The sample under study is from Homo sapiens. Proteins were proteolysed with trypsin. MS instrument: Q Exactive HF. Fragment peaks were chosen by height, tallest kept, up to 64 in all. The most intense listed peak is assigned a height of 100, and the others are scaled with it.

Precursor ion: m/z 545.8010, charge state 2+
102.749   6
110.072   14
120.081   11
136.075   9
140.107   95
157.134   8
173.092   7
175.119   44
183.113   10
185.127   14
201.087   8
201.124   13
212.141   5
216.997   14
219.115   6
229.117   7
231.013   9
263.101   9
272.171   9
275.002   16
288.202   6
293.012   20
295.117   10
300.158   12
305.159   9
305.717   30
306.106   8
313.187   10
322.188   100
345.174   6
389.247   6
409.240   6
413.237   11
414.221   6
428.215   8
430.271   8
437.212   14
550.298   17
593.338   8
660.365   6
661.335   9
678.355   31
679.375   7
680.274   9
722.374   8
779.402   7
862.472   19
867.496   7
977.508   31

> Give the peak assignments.
m/z 120.081: imm. F
m/z 175.119: y1
m/z 201.124: a2
m/z 229.117: b2
m/z 263.101: int(DF)
m/z 305.159: y2-17
m/z 313.187: int(K[Propionyl]Q)
m/z 322.188: y2
m/z 413.237: b3
m/z 428.215: int(DK[Propionyl]Q)
m/z 437.212: y3
m/z 550.298: y4
m/z 661.335: y5-17
m/z 678.355: y5
m/z 862.472: y6
m/z 977.508: y7

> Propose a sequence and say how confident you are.
IDK[Propionyl]QIDFR (90%)

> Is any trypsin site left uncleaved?
There are none.

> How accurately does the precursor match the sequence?
The theoretical value, m/z 545.7982, yields a relative error of +5.1 ppm.

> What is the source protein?
Desmoplakin (DSP, P15924), residues 870 to 877.